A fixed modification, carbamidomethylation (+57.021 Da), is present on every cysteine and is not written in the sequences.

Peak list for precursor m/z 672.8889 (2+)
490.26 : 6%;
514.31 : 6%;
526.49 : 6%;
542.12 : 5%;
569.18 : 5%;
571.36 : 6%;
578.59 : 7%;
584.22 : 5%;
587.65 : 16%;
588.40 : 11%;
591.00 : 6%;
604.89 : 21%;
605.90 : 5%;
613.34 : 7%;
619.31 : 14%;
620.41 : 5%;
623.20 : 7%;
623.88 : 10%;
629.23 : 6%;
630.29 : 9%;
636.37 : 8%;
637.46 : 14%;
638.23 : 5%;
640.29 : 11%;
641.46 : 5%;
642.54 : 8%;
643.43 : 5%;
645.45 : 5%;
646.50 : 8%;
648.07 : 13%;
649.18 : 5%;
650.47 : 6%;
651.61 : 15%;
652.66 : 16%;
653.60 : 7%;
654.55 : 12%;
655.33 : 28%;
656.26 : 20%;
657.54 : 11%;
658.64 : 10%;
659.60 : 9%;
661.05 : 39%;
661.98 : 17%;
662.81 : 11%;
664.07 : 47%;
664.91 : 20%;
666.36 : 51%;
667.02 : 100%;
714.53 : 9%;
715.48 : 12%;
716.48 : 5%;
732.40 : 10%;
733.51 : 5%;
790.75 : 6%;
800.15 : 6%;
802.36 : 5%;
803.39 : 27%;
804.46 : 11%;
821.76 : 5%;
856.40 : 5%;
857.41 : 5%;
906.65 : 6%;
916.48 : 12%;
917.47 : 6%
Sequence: VAEELALEQAK[Label:13C(6)15N(2)]K[Label:13C(6)15N(2)] [firm, 99%]
Modified residues: a heavy SILAC label on K11 and a heavy SILAC label on K12
Precursor error: +0.1 ppm
Share of listed intensity explained: 19%
Bond coverage: 5 of 11
Source protein: MICOS complex subunit MIC19 (CHCHD3, Q9NX63)
Residues: 66-77
Species: Homo sapiens
Neutral mass: 1343.763 Da
Peak annotations: 490.26 -> y(4), 619.31 -> y(5) +E, 732.40 -> y(6) +L, 803.39 -> y(7) +A, 916.48 -> y(8) +L, 542.12 -> b(5), 613.34 -> b(6) +A, 664.07 -> precursor-H2O²⁺, 620.41 -> y(5) iso1, 733.51 -> y(6) iso1, 804.46 -> y(7) iso1, 917.47 -> y(8) iso1

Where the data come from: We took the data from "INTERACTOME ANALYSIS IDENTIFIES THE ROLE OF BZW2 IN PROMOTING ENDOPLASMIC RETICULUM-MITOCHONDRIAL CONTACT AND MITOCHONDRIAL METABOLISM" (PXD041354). The origin of the sample is Homo sapiens. The sample: strain: HEK293; material: cells; genotype: stable BZW2 expression; extract: anti-FLAG immunoprecipitation. The digestion used trypsin. Setup: Orbitrap Fusion, CID. The fragment scans are low resolution (about ±0.5 m/z).